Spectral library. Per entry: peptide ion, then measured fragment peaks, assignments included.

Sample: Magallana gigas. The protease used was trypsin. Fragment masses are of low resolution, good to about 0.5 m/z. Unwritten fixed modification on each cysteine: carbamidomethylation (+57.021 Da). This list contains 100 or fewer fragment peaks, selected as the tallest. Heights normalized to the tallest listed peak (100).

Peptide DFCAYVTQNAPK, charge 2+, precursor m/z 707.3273
235.15 Th / 4 <a2>, 244.13 Th / 23 <y2>, 245.23 Th / 4, 263.20 Th / 4 <b2>, 315.35 Th / 11,
333.17 Th / 5, 385.36 Th / 5, 403.19 Th / 13, 404.27 Th / 4, 423.11 Th / 26 <b3>,
429.25 Th / 16 <y4>, 494.13 Th / 23 <b4>, 495.12 Th / 6 <b4 iso1>, 557.27 Th / 22 <y5>, 567.74 Th / 8,
576.36 Th / 62 <y10²⁺>, 579.23 Th / 5, 591.28 Th / 13, 592.49 Th / 6, 613.81 Th / 4,
615.06 Th / 4, 626.52 Th / 5, 629.22 Th / 8 <a5>, 630.23 Th / 5, 632.30 Th / 4,
636.29 Th / 7, 638.87 Th / 5, 639.92 Th / 6, 641.40 Th / 15, 642.41 Th / 4,
643.42 Th / 4, 645.92 Th / 5, 648.29 Th / 5, 649.49 Th / 11, 651.31 Th / 4,
655.01 Th / 8, 656.03 Th / 5, 657.19 Th / 47 <b5>, 658.32 Th / 100 <y6>, 659.34 Th / 14 <y6 iso1>,
669.78 Th / 5, 670.67 Th / 6, 672.18 Th / 7, 675.92 Th / 6, 680.92 Th / 41,
681.66 Th / 8, 682.80 Th / 7, 683.82 Th / 6, 684.96 Th / 10, 686.01 Th / 12,
686.89 Th / 8, 688.47 Th / 8, 689.60 Th / 25, 690.48 Th / 16, 692.67 Th / 6,
694.20 Th / 6, 696.11 Th / 4, 697.00 Th / 5, 698.07 Th / 27, 698.84 Th / 41,
699.61 Th / 4, 738.09 Th / 7, 739.35 Th / 6 <y7-H2O>, 740.43 Th / 9 <y7-NH3>, 756.25 Th / 51 <b6>,
757.37 Th / 69 <y7>, 758.39 Th / 20 <y7 iso1>, 768.27 Th / 5, 779.20 Th / 6, 783.29 Th / 4,
815.33 Th / 5, 837.72 Th / 7, 856.72 Th / 5, 857.35 Th / 15 <b7>, 858.26 Th / 6 <b7 iso1>,
865.14 Th / 5, 876.67 Th / 5, 896.35 Th / 4, 903.51 Th / 4 <y8-NH3>, 910.63 Th / 9,
920.41 Th / 60 <y8>, 921.48 Th / 24 <y8 iso1>, 944.55 Th / 6, 967.44 Th / 11 <b8-H2O>, 968.47 Th / 6,
973.65 Th / 5, 975.37 Th / 5, 985.26 Th / 8 <b8>, 986.42 Th / 5 <b8 iso1>, 991.41 Th / 29 <y9>,
992.43 Th / 13 <y9 iso1>, 1081.56 Th / 4, 1099.31 Th / 16 <b9>, 1100.35 Th / 6 <b9 iso1>, 1151.51 Th / 10 <y10>,
1152.48 Th / 6, 1153.38 Th / 16 <b10-NH3>, 1154.33 Th / 5 <b10-NH3 iso1>, 1170.36 Th / 66 <b10>, 1171.36 Th / 29 <b10 iso1>
Conf.: high